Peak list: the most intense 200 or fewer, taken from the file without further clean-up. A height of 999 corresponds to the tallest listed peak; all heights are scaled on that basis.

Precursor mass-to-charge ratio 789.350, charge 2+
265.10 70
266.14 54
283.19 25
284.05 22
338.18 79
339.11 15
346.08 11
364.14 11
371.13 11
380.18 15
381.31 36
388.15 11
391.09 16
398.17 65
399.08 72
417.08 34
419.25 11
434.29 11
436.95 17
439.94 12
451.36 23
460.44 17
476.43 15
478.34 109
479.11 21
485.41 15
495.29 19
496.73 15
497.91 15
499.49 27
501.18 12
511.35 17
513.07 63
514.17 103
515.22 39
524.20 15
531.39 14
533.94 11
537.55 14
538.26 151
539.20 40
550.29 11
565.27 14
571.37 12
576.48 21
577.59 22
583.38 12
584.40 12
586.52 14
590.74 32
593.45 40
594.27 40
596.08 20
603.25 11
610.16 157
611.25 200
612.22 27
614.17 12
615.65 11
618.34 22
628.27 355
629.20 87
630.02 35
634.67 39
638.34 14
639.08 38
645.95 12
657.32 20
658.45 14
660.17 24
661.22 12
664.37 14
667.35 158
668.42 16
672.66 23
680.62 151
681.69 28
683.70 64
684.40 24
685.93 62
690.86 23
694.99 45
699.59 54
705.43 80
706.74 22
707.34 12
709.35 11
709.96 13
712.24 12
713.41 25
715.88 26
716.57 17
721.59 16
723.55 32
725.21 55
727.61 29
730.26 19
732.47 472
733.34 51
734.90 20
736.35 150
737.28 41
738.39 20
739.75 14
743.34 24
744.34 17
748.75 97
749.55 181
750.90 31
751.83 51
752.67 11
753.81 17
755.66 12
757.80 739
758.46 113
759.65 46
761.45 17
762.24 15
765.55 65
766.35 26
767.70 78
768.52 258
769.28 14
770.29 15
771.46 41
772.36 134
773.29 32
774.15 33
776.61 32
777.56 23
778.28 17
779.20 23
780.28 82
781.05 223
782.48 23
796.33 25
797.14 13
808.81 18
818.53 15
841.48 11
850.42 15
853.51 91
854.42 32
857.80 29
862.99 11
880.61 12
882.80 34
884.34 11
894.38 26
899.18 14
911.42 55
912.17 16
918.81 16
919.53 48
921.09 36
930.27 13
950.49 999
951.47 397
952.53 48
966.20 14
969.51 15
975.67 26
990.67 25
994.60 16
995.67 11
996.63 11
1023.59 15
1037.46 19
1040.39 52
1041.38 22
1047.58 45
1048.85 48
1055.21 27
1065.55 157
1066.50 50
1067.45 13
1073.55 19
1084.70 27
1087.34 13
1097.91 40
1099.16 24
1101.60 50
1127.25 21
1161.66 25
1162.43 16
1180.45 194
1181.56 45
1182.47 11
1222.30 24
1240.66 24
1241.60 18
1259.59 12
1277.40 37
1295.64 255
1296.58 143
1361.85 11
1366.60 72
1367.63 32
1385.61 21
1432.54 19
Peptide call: NPADDDPGEESLYR - firm, 99%
Formula: C65H96N18O28
Fragment ions: 950.49 y8 | 732.47 y13^2+ | 951.47 y8 M+1 | 628.27 b6 | 1295.64 y11 | 611.25 b6-NH3 | 1180.45 y10 | 667.35 y5 | 610.16 b6-H2O | 1065.55 y9 | 538.26 y4 | 1296.58 y11 M+1 | 853.51 y7 | 629.20 b6 M+1 | 780.28 precursor-H2O^2+ | 338.18 y2 | 1366.60 y12 | 265.10 b3-H2O | 398.17 b4 | 911.42 b9 | 1040.39 b10 | 1066.50 y9 M+1 | 1047.58 y9-H2O | 1181.56 y10 M+1 | 539.20 y4 M+1 | 854.42 y7 M+1 | 1367.63 y12 M+1 | 612.22 b6-NH3 M+1 | 894.38 b9-NH3 | 796.33 y6 | 283.19 b3 | 1240.66 b12 | 451.36 y3 | 782.48 b8 | 1041.38 b10 M+1 | 1385.61 b13-H2O | 1241.60 b12 M+1 | 668.42 y5 M+1 | 797.14 y6 M+1

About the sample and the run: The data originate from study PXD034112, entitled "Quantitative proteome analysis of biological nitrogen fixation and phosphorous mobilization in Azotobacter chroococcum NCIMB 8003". Cells washed in phosphate buffer, sonicated, proteins precipitated with 2D Clean-Up kit, resuspended in urea buffer; label-free LC-MS/MS on Orbitrap Fusion. Proteolytic enzyme: trypsin. Measured on Orbitrap Fusion (CID). Fragments were measured at unit resolution, so match them within 0.5 m/z.